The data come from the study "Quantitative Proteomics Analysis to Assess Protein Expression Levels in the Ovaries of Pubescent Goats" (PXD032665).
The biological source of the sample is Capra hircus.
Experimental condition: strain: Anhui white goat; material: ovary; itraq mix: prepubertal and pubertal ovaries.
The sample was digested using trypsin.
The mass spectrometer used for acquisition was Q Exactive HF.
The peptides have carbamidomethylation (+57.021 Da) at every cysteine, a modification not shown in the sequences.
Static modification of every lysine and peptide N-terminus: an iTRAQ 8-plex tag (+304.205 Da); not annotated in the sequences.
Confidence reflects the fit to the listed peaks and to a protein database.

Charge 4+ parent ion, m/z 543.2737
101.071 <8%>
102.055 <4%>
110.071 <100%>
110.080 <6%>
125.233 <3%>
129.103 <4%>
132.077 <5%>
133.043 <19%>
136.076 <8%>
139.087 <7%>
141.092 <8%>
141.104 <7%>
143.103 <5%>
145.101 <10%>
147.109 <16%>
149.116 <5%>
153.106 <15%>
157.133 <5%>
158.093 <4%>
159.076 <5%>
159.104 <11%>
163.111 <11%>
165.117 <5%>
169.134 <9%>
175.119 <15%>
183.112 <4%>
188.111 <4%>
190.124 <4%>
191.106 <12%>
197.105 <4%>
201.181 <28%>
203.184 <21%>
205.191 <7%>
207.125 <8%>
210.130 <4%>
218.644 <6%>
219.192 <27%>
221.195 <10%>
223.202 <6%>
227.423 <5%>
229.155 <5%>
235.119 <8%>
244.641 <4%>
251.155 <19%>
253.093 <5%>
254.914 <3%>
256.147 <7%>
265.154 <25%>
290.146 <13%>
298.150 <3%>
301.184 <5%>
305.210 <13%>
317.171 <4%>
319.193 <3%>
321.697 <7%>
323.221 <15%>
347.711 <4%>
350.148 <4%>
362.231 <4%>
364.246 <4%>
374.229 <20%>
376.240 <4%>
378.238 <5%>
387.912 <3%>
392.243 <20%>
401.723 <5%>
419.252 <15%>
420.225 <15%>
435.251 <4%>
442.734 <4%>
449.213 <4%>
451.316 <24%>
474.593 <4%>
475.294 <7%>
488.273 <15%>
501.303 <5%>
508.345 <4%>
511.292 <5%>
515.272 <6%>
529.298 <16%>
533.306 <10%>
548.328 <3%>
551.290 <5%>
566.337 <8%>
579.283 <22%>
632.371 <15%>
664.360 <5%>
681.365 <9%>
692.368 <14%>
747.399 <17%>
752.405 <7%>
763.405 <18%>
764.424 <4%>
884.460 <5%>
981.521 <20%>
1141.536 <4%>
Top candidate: SHLLNCCPHDVLSGTR
Confidence: secure, 99%
Monoisotopic mass: 2169.0726 Da
Explained intensity: 37%
Cleavages seen: 12 of 15
Source protein: Luc7-like protein (LOC102172789, A0A8C2S693)
Species: Capra hircus
Neutral mass: 2169.066 Da
Order not shown by the fragments: N5-C6, S13-T15
Fragment annotation: 175.119 [y1]; 420.225 [y4]; 533.306 [y5]; 632.371 [y6]; 747.399 [y7]; 884.460 [y8]; 442.734 [y8^2]; 981.521 [y9]; 1141.536 [y10]; 392.243 [b1]; 529.298 [b2]; 265.154 [b2^2]; 321.697 [b3^2]; 378.238 [b4^2]; 515.272 [b6^2]; 158.093 [y1-NH3]; 511.292 [b2-H2O]; 256.147 [b2-H2O^2]; 364.246 [a1]; 501.303 [a2]; 350.148 [int(PHD)]; 449.213 [int(PHDV)]; 110.071 [H immonium]; 133.043 [C(cam) immonium]; 305.210 [cleaved tag]